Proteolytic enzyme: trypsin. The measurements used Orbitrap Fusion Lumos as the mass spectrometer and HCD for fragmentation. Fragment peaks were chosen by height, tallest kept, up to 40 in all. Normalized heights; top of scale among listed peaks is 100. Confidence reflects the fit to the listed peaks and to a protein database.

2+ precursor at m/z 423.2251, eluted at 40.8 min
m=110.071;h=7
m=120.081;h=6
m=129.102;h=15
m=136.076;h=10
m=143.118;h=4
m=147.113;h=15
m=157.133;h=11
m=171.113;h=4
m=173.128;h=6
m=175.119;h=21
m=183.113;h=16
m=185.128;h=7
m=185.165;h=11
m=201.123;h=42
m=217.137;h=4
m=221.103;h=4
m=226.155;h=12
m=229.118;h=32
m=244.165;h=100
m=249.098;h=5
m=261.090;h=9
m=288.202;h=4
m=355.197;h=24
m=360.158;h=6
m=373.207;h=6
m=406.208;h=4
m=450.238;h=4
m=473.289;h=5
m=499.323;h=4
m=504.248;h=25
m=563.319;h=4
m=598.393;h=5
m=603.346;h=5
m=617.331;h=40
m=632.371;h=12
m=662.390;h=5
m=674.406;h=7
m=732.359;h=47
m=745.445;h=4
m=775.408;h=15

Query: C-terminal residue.
It is lysine (K).

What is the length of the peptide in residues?
Length: 7 residues.

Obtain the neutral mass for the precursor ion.
Applying (m/z − 1.00728) × 2 yields 844.436 Da.

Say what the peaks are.
y(1)	147.113
y(2)	244.165
y(3)	373.207
y(4)	504.248
y(5)	617.331
y(6)	732.359
b(2)	229.118
y(1)-H2O	129.102
y(2)-H2O	226.155
y(3)-H2O	355.197
a(2)	201.123
int. ME	261.090
int. DIM	360.158

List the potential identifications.
#1 LDIMEPK: 0.99

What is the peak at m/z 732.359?
Peak m/z 732.359 -> y(6): the last 6 residues (DIMEPK), charge 1+.